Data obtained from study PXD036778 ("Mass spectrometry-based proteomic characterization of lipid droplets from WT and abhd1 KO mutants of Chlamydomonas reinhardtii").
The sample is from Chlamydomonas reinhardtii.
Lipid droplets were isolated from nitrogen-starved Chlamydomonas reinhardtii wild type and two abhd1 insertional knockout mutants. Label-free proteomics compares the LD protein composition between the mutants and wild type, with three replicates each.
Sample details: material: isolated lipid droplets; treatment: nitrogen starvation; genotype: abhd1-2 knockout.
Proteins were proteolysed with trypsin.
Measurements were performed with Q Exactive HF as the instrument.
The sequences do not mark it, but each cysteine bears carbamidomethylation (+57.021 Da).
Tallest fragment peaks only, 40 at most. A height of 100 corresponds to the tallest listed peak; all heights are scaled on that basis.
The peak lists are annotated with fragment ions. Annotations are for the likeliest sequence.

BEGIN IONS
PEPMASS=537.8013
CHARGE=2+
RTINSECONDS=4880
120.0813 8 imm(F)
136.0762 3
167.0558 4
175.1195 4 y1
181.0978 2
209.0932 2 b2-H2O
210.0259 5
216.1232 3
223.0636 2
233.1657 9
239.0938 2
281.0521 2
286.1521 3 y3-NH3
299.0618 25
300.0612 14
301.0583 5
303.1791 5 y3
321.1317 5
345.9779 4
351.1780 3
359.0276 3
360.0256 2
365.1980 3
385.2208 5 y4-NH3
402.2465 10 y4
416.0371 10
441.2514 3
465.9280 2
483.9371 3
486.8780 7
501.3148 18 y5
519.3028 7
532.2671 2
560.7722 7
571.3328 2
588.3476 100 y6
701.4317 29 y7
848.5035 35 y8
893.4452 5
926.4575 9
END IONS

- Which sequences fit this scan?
  #1 EPFISVVGAR, 99%